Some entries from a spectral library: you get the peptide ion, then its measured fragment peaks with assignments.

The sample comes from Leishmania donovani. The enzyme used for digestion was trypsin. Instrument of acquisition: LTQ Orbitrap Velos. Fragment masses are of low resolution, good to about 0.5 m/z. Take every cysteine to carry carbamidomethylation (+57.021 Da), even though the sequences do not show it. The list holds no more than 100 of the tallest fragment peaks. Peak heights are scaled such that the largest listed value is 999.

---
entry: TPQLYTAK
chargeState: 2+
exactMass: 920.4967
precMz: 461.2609
masses: [143.0,147.1,155.1,171.1,175.1,181.1,183.1,191.1,199.1,200.0,215.1,218.1,219.0,225.1,226.1,227.3,228.1,235.1,244.1,246.2,247.2,251.1,258.2,261.1,286.1,287.1,288.2,296.3,297.2,310.1,311.3,314.3,319.3,327.2,328.1,330.2,331.2,332.2,341.3,345.3,353.3,358.2,359.3,372.2,374.9,388.2,389.3,398.2,401.4,402.6,405.3,410.9,412.3,414.2,417.2,419.9,422.2,425.1,427.4,430.9,476.3,482.3,489.3,501.3,503.3,507.3,513.3,529.4,532.4,547.3,560.4,570.4,572.4,575.4,585.4,589.3,595.3,603.4,630.9,633.5,656.4,659.4,661.4,665.4,676.4,689.4,693.5,694.3,699.4,702.4,706.4,723.4,734.4,736.5,752.4,755.3,757.5,774.5,790.4,820.3]
heights: [219,147,56,219,106,74,94,260,194,339,88,123,422,42,123,52,214,48,47,42,72,43,83,129,43,53,44,51,45,46,59,71,191,71,58,47,59,629,72,47,76,49,60,48,45,46,200,80,51,43,100,208,88,91,178,58,57,170,60,99,586,380,77,45,67,111,46,48,82,110,62,74,54,50,54,883,509,82,59,51,46,58,96,50,121,57,87,698,62,999,168,515,86,50,105,53,108,56,47,69]
ann: [null,"y1",null,"a2",null,"b2-H2O",null,null,"b2",null,null,"y2",null,null,null,null,null,null,null,null,null,null,null,null,null,null,null,null,null,"b3-NH3",null,null,"y3","b3",null,null,null,null,null,null,null,null,null,null,null,null,null,null,null,null,null,"y7^2+",null,null,null,null,"b4-H2O",null,null,null,null,"y4",null,null,null,null,null,null,null,null,null,null,null,null,null,null,"y5","b5",null,null,null,null,null,null,"a6",null,null,null,null,null,"y6-NH3","y6",null,null,null,null,null,null,null,null]
Certainty: high, 99%

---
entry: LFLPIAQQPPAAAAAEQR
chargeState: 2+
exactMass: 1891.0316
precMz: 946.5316
masses: [303.1,319.0,324.3,356.1,379.1,389.3,410.3,416.3,429.2,432.1,442.4,453.4,462.2,480.1,487.1,493.3,503.3,520.0,534.1,538.3,542.3,560.1,574.3,584.5,591.3,613.3,615.2,639.3,645.3,651.4,655.6,656.6,685.4,701.4,716.5,721.5,747.4,760.2,766.6,783.6,787.4,798.4,816.3,817.1,818.4,823.3,827.6,844.3,866.9,869.3,881.4,884.3,893.2,894.5,895.3,898.4,903.3,911.0,911.6,963.5,965.3,981.4,983.4,1009.6,1033.6,1041.3,1060.6,1087.5,1092.6,1094.5,1109.7,1114.6,1115.4,1168.5,1176.6,1178.6,1214.5,1216.5,1220.7,1233.0,1233.8,1235.6,1238.6,1247.7,1255.6,1267.6,1292.5,1300.5,1304.8,1308.5,1309.7,1319.8,1336.6,1389.8,1417.5,1422.4,1495.6,1519.6,1583.5,1679.8]
heights: [18,14,12,36,11,12,34,15,20,24,25,12,11,11,29,16,14,15,23,59,56,11,42,29,10,15,13,27,32,13,11,17,13,30,56,15,14,11,33,32,12,75,13,37,20,18,17,11,28,18,16,144,25,40,16,11,28,30,287,15,21,999,12,11,14,11,19,19,36,37,117,19,19,10,32,25,15,21,12,18,11,30,91,59,18,11,12,52,12,26,15,14,12,16,24,21,16,52,31,15]
ann: [null,null,null,"b3-H2O",null,null,null,null,null,"y3",null,null,null,null,null,null,null,null,null,null,null,null,"y5","b5",null,null,null,null,"y6",null,null,null,null,null,"y7",null,null,null,"b7-NH3","b7",null,null,null,null,null,null,null,null,null,null,null,"y9",null,"b8-NH3",null,null,null,null,"b8",null,null,"y10",null,null,null,null,null,null,"y11-NH3",null,"y11",null,null,null,"b11",null,null,null,null,null,null,null,null,"b12",null,null,null,null,null,"y13","y13 isotope",null,null,null,null,null,null,null,null,null]
Certainty: high, 99%

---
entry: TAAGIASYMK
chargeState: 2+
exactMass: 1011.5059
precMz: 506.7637
masses: [145.1,147.1,155.1,164.1,166.0,171.1,173.0,175.1,176.0,187.1,192.1,199.1,201.1,209.1,215.2,220.1,223.1,226.1,234.1,237.1,244.1,246.2,249.2,256.0,269.1,277.1,278.1,283.2,285.1,286.2,288.2,293.1,294.2,301.0,305.1,313.2,325.1,333.2,335.1,343.2,345.2,349.3,351.2,360.3,366.1,368.2,369.4,370.3,377.3,384.2,386.3,396.2,400.2,402.9,414.2,418.4,420.5,431.3,436.2,440.1,441.2,443.5,457.4,462.2,467.3,471.0,476.3,482.6,528.2,529.5,531.2,536.2,554.2,572.3,582.4,599.2,628.3,636.4,663.4,676.5,681.5,712.4,713.3,717.4,736.5,737.4,769.4,775.4,785.3,796.2,798.5,799.4,808.2,813.6,829.4,840.5,866.2,867.4,874.5,911.5]
heights: [67,19,10,77,14,11,210,16,14,76,12,32,15,236,14,19,12,28,21,363,95,14,12,11,10,22,23,43,10,20,13,23,35,68,12,21,10,16,12,10,11,17,14,16,273,19,22,15,11,81,92,121,13,15,137,11,13,12,12,16,52,14,20,13,78,13,10,11,151,11,26,11,24,12,13,599,344,22,14,10,11,84,11,11,11,48,320,999,11,30,16,72,14,15,13,792,21,14,171,28]
ann: ["a2",null,null,null,null,null,"b2",null,null,null,null,null,null,null,null,null,null,"b3-H2O",null,null,"b3",null,null,null,null,null,"y2","b4-H2O",null,null,null,null,null,"b4",null,null,null,null,null,null,null,null,null,null,null,null,null,null,null,null,"a5","b5-H2O",null,null,"b5",null,null,null,null,null,"y3",null,null,null,"b6-H2O",null,null,null,"y4",null,null,null,"b7-H2O",null,null,"y5",null,null,null,null,null,"y6","y6 isotope",null,null,null,"y7",null,null,null,null,null,null,null,null,"y8",null,null,null,"y9"]
Certainty: high, 99%

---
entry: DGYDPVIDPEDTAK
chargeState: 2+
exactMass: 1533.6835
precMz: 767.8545
masses: [226.1,234.1,272.1,291.2,312.1,318.9,330.2,336.1,352.1,355.1,356.0,370.1,387.9,407.1,414.3,416.0,425.2,426.0,430.2,431.0,434.1,439.2,441.2,451.1,452.0,454.2,456.3,457.1,464.7,479.2,481.1,489.2,492.2,496.2,501.3,519.1,522.2,533.4,540.2,545.5,555.6,558.2,594.2,598.1,599.4,613.3,619.2,629.2,640.1,645.2,647.3,649.3,655.2,660.3,662.4,669.3,679.4,684.4,687.4,697.4,727.4,731.7,733.2,736.7,740.3,742.3,775.4,777.4,799.4,803.3,858.3,861.5,875.5,876.2,888.3,896.0,907.6,910.3,934.1,963.4,987.3,999.9,1052.5,1057.6,1064.6,1066.5,1069.8,1084.4,1088.6,1109.3,1163.6,1199.5,1216.7,1226.4,1242.7,1294.5,1321.6,1389.3,1429.6,1446.3]
heights: [45,58,118,48,45,90,48,202,59,59,89,99,57,71,50,98,112,60,118,58,107,48,57,241,53,53,48,112,55,64,55,47,63,69,51,46,112,234,72,52,48,51,113,77,124,55,46,51,83,201,186,68,122,557,184,122,79,89,150,85,104,89,193,130,55,205,428,151,71,49,54,220,171,135,447,64,205,60,78,89,48,156,85,52,46,51,149,999,67,107,81,448,72,54,54,54,67,59,76,128]
ann: [null,null,null,null,null,null,null,"b3",null,null,null,null,null,null,null,null,null,null,null,null,"y4",null,null,"b4","b4 isotope",null,null,null,null,null,null,null,null,null,null,null,null,null,null,null,null,null,null,null,null,null,"a6","b6-H2O",null,null,"b6",null,null,"y6",null,null,null,null,null,null,null,null,null,null,null,"b7-H2O","y7",null,null,null,null,null,"b8",null,"y8",null,null,null,null,null,"y9",null,null,null,null,"y10-H2O",null,"y10",null,null,null,"y11",null,null,null,null,null,null,null,null]
Certainty: high, 99%

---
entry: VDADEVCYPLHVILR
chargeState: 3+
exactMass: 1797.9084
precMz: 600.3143
masses: [169.1,175.1,187.0,200.1,205.1,212.2,215.1,223.3,227.1,232.1,241.0,245.0,268.1,278.0,279.2,284.0,286.1,288.1,296.1,302.1,309.1,311.2,316.1,324.1,326.2,328.4,331.7,340.3,344.1,357.2,367.2,369.2,376.3,383.2,387.0,401.2,402.4,404.3,413.1,415.3,419.3,424.4,431.2,437.1,453.2,466.1,469.7,476.1,482.3,485.2,487.4,494.2,500.4,501.4,503.1,507.3,512.3,523.3,530.3,547.4,551.1,558.2,571.4,611.3,616.4,629.3,635.4,637.4,671.3,674.4,680.4,691.5,696.4,700.2,710.0,736.4,742.4,750.5,757.7,765.4,770.2,771.5,773.2,789.5,793.0,809.3,829.5,846.7,847.5,850.7,856.1,920.6,941.3,952.6,956.6,1010.6,1011.8,1163.6,1171.8,1184.6]
heights: [82,44,246,29,44,43,463,32,36,40,39,40,65,47,87,35,165,154,211,70,37,72,62,142,31,79,30,48,66,76,34,59,39,362,47,279,38,29,85,34,31,264,83,36,45,34,46,90,38,41,30,98,122,152,29,59,137,28,222,45,52,27,32,41,34,242,87,361,28,63,33,37,39,148,33,36,27,61,329,69,27,44,68,60,858,34,82,36,999,113,99,58,54,66,36,91,41,44,48,38]
ann: [null,"y1",null,null,null,null,"b2",null,null,null,null,null,"b3-H2O",null,null,null,"b3","y2",null,null,null,null,null,null,null,null,null,null,null,null,null,null,null,"b4-H2O",null,"b4",null,null,null,null,null,"y7^2+",null,null,null,null,null,null,"y4-H2O",null,null,null,"y4",null,null,null,null,null,"b5",null,null,null,null,"b6-H2O",null,"b6","y10^2+","y5",null,null,null,null,null,"y11^2+ or b12^2+",null,null,null,"y6","y12^2+",null,null,null,null,null,"y13^2+",null,null,null,"y7","y14^2+",null,null,null,null,null,"y8","y8 isotope",null,null,null]
Certainty: high, 99%

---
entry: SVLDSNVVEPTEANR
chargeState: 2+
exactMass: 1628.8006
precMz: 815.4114
masses: [285.1,287.1,288.2,300.2,301.0,308.1,311.4,315.2,338.1,360.2,361.5,369.2,370.3,371.2,373.2,374.0,385.2,400.3,415.1,416.1,436.2,440.3,443.1,447.2,472.3,480.2,482.3,484.2,489.3,495.3,514.3,516.4,529.1,553.3,563.3,566.2,574.4,580.3,584.3,597.4,598.2,611.4,628.3,632.3,643.3,669.5,670.4,680.3,681.3,683.5,687.3,697.4,699.5,715.5,736.3,740.4,758.4,766.4,769.3,772.6,775.5,778.4,780.5,817.5,838.3,853.4,903.6,906.5,908.4,915.4,920.7,925.6,926.5,927.7,932.7,943.2,948.6,972.4,1014.6,1022.3,1033.6,1041.6,1049.6,1080.4,1085.4,1128.6,1129.4,1153.5,1157.9,1172.4,1180.5,1195.3,1215.5,1221.5,1230.7,1271.7,1272.5,1279.6,1293.4,1331.6]
heights: [40,29,20,27,20,37,31,30,51,36,52,25,52,37,21,20,23,34,43,38,27,77,21,21,30,22,51,32,61,23,24,35,26,26,20,27,28,47,21,24,91,39,42,19,45,20,79,21,50,28,999,365,56,326,33,22,44,22,21,23,31,51,31,77,58,30,33,24,71,797,28,22,45,26,21,199,22,34,37,62,34,22,47,62,34,33,21,37,23,31,48,20,54,28,39,23,20,25,28,41]
ann: [null,null,null,"b3",null,null,null,null,null,"y3",null,null,null,null,null,null,null,null,"b4",null,null,null,null,null,null,null,null,"b5-H2O","y4",null,null,null,null,null,null,null,null,null,null,null,"b6-H2O",null,null,null,null,null,null,null,null,null,"y6","b7-H2O",null,"b7",null,null,null,null,null,null,null,null,null,null,null,null,null,null,null,"y8",null,null,"b9-NH3",null,null,"b9",null,null,null,null,null,null,null,null,null,"y10",null,null,null,null,null,null,"y11",null,null,null,null,null,null,null]
Certainty: high, 99%